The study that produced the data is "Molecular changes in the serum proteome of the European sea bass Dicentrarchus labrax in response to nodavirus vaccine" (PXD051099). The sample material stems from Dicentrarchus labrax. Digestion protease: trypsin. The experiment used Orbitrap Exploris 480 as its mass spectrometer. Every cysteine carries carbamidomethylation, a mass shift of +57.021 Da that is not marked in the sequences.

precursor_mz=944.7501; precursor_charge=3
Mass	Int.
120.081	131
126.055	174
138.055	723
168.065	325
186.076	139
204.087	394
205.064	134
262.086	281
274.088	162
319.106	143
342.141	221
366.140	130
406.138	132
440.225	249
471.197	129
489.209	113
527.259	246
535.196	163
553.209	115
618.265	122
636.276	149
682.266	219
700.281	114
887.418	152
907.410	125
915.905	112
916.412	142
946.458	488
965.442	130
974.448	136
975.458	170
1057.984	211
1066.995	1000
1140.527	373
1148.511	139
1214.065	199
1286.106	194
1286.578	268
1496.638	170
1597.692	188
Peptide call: GGM[Oxidation]GSFFPSLTHTSSSSSSSSSSVSHVGGA
Estimated confidence: good
Molecular formula: C116H178N34O47S
Monoisotopic mass: 2831.2304 Da
Precursor error: -0.7 ppm
Explained intensity: 58%
Bonds covered: 12 of 29
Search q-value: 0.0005
Protein match: Fibrinogen C-terminal domain-containing protein (fga, A0A8C4DM08)
Residues: 377-406
Organism: Dicentrarchus labrax
Precursor neutral mass: 2831.228 Da
Termini: one end was not made by the enzyme
Residues whose order the peaks leave open: G1-M3, P8-T13, S21-V24, H26-A30
Fragment assignments: immonium F 120.08, internal GM[Oxidation] 205.06, b3 262.09, b4 319.11, b5-CH4SO 342.14, b5 406.14, y5 440.23, b6-CH4SO 489.21, y6 527.26, b6-H2O 535.20, b6 553.21, b7-CH4SO 636.28, b7-H2O 682.27, b7 700.28, y10 887.42, y11 974.45, y23-H2O++ 1057.98, y23++ 1067.00, y24++ 1140.53, y13 1148.51, y25++ 1214.07, y27++ 1286.11, y17 1496.64, b16 1597.69